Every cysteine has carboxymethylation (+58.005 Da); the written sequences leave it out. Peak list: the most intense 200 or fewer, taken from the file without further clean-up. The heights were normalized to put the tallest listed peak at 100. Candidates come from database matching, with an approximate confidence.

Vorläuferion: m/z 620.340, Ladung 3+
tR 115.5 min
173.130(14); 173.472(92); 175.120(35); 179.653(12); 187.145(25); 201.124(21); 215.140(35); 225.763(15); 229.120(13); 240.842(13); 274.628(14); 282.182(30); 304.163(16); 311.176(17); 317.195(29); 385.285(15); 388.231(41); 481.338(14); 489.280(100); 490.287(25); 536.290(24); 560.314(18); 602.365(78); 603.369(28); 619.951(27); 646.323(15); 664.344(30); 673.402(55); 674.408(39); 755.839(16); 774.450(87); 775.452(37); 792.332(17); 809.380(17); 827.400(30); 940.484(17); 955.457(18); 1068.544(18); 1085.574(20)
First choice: VSLLGWSDGGITALTAAAR (90%)
Modified residues: none; Molecular formula: C82H135N23O26; Calculated monoisotopic mass: 1857.9949 Da; Intensity explained: 60%; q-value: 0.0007
Interpreted peaks: 173.130 -> int(SL-CO) | 175.120 -> y1 | 187.145 -> int(IT-CO) | 201.124 -> int(SL) | 215.140 -> int(IT) | 282.182 -> b3-H2O | 317.195 -> y3 | 388.231 -> y4 | 489.280 -> y5 | 490.287 -> y5 isotope | 602.365 -> y6 | 603.369 -> y6 isotope | 673.402 -> y7 | 674.408 -> y7 isotope | 774.450 -> y8 | 775.452 -> y8 isotope | 1085.574 -> b11

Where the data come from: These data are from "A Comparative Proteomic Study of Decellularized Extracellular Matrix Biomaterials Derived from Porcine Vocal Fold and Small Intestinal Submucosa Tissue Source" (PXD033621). The material is from Sus scrofa. Recorded for this sample: material: vocal fold; treatment: decellularized. Digestion was done with trypsin. The measurements were made on Orbitrap Fusion.